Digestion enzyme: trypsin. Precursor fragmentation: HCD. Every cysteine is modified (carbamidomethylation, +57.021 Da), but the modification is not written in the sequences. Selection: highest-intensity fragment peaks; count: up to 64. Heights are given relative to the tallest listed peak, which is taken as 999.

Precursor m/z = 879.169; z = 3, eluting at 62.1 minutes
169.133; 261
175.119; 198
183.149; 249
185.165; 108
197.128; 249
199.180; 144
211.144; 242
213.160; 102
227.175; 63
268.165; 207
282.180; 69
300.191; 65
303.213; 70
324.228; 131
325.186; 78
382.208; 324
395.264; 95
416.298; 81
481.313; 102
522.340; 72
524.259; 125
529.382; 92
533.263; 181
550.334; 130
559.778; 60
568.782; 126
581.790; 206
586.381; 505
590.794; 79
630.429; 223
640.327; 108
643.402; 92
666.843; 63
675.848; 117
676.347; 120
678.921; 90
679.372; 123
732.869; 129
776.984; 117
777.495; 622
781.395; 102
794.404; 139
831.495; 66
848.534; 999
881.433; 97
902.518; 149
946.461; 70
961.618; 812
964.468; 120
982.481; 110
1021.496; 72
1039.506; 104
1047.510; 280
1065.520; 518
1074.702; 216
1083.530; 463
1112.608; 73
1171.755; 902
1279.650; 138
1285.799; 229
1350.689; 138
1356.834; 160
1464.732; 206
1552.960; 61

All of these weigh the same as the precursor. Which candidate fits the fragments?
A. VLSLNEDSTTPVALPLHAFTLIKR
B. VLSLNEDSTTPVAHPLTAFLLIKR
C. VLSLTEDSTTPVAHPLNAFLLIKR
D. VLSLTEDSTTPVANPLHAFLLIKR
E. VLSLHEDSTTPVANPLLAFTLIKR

E, that is, VLSLHEDSTTPVANPLLAFTLIKR.

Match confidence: 99%
Marked peaks: {"int. PV-CO": 169.13, "y1": 175.12, "int. PL-CO": 183.15, "a2": 185.17, "int. PV": 197.13, "int. LL-CO": 199.18, "int. PL": 211.14, "b2": 213.16, "int. LL": 227.18, "int. PVA": 268.17, "b3-H2O": 282.18, "b3": 300.19, "y2": 303.21, "int. PLL": 324.23, "int. NPL": 325.19, "int. PVAN": 382.21, "b4-H2O": 395.26, "y3": 416.30, "y8²⁺": 481.31, "a5": 522.34, "y4": 529.38, "b10-H2O²⁺": 533.26, "b5": 550.33, "b11-H2O²⁺": 581.79, "y10²⁺": 586.38, "b11²⁺": 590.79, "y5": 630.43, "b12²⁺": 640.33, "y11²⁺": 643.40, "b13-H2O²⁺": 666.84, "b13²⁺": 675.85, "b13²⁺ M+1": 676.35, "y12²⁺": 678.92, "b6": 679.37, "b14²⁺": 732.87, "y14²⁺": 776.98, "y6": 777.50, "b15²⁺": 781.40, "b7": 794.40, "y7": 848.53, "b8": 881.43, "y8": 961.62, "b9-H2O": 964.47, "b9": 982.48, "b10-H2O": 1065.52, "y9": 1074.70, "b10": 1083.53, "y10": 1171.76, "b12": 1279.65, "y11": 1285.80, "b13": 1350.69, "y12": 1356.83, "b14": 1464.73, "y14": 1552.96}